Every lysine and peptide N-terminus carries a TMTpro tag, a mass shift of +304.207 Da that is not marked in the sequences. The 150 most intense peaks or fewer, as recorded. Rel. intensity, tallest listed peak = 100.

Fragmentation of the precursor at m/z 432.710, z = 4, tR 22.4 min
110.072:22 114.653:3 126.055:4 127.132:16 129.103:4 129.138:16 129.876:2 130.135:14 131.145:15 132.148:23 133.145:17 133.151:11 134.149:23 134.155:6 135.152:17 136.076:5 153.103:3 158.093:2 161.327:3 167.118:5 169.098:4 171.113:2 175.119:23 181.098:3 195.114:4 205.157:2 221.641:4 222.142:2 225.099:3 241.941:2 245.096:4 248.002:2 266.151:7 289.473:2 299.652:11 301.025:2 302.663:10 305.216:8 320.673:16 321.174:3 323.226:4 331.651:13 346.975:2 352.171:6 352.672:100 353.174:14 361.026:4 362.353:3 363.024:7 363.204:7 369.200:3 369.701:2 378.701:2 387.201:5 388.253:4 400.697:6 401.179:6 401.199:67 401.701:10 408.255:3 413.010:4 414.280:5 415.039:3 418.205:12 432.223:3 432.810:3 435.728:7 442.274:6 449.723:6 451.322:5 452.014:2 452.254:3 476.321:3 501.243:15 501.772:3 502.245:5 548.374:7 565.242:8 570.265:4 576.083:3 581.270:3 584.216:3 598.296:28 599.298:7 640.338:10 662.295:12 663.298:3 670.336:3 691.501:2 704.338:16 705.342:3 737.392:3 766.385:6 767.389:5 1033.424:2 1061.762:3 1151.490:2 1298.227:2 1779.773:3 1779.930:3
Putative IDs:
1. HM[Oxidation]DPPPAPM[Oxidation]QDR (confident)
PTMs: oxidation on M2 and oxidation on M9
Formula: C66[13C]7H115N19[15N]2O23S2
Theoretical neutral mass: 1726.8092 Da
Matched intensity: 76%
Cleavages seen: 9 of 11
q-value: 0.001
From protein: Microtubule-associated protein 1B (Map1b, P14873)
Residues: 2193-2204
Observed mass: 1726.811 Da
Residues the ladder does not order: P6-A7, Q10-D11
What each peak is: 352.67 (b3²⁺); 401.20 (b4²⁺); 598.30 (y5-CH4SO); 134.15 (tag reporter); 175.12 (y1); 132.15 (tag reporter); 110.07 (imm H); 135.15 (tag reporter); 133.15 (tag reporter); 127.13 (tag reporter); 129.14 (tag reporter); 704.34 (b3); 501.24 (y4-CH4SO); 131.15 (tag reporter); 130.14 (tag reporter); 353.17 (b3²⁺+i); 331.65 (y5²⁺); 418.21 (y3); 662.30 (y5); 299.65 (y5-CH4SO²⁺); 133.15 (tag reporter); 640.34 (b3-CH4SO); 401.70 (b4²⁺+i); 565.24 (y4); 305.22 (tag ion); 599.30 (y5-CH4SO+i); 363.20 (int PPPA); 266.15 (int PPA); 766.39 (y7-CH4SO); 401.18 (y3-NH3); 449.72 (b5²⁺); 442.27 (b1); 134.16 (tag reporter); 502.25 (y4-CH4SO+i); 767.39 (y7-CH4SO+i); 414.28 (a1); 167.12 (int PP-CO); 245.10 (int PM[Oxidation]); 169.10 (int PA); 570.27 (y10²⁺); 195.11 (int PP); 221.64 (b1²⁺); 737.39 (b4-CH4SO); 663.30 (y5+i); 705.34 (b3+i); 158.09 (y1-NH3)

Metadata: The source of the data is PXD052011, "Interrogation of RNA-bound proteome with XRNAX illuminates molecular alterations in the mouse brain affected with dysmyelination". Source organism: Mus musculus. Digestion protease: trypsin. Note that the data were acquired on Q Exactive HF-X with HCD fragmentation.